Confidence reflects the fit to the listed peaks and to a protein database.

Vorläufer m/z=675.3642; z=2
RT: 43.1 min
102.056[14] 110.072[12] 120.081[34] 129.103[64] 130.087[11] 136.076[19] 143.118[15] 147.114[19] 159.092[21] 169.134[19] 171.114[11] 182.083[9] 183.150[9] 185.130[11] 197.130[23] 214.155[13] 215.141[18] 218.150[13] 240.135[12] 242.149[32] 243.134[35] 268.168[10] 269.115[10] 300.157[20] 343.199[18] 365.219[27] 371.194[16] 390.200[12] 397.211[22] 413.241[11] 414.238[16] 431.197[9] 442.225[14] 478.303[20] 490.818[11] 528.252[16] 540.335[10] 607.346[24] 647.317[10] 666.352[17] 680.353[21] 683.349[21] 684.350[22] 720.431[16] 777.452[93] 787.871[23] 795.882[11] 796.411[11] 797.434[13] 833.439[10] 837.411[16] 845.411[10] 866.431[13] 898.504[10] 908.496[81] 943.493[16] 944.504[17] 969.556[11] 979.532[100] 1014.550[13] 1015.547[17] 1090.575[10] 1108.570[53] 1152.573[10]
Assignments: 979.532 [y9]; 777.452 [y7]; 908.496 [y8]; 129.103 [y1-H2O]; 1108.570 [y10]; 243.134 [internal-LE]; 120.081 [immonium F]; 242.149 [b3]; 365.219 [y3]; 607.346 [y5]; 478.303 [y4]; 300.157 [internal-GLE]; 147.114 [y1]; 215.141 [internal-LE-CO]; 343.199 [a4]; 666.352 [parent-H2O 2+]; 371.194 [b4]; 720.431 [y6]; 414.238 [a5]; 143.118 [internal-GL-CO]; 442.225 [b5]; 102.056 [immonium E]; 218.150 [y2]; 214.155 [a3]; 390.200 [internal-ELF]; 130.087 [y1-NH3]; 413.241 [internal-GLEL]; 171.114 [internal-GL]; 431.197 [internal-MGLE]
Best hit: AGLEAMGLELFAK, probability 99%
Modifications: none
Chemical formula: C61H100N14O18S
Bonds covered: 10 of 12
From protein: Aspartate aminotransferase (aspC, Q6M080)
Protein positions: 280-292
Residues the ladder does not order: A1-L3

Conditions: The study covers Nitratidesulfovibrio vulgaris str. Hildenborough and Methanococcus maripaludis S2. Sample details: treatment: monoculture; material: whole cells; medium: CCMA medium, anaerobic, 37 °C; time: stationary phase. The protease used was trypsin. Run on Orbitrap Exploris 480, fragmented with HCD.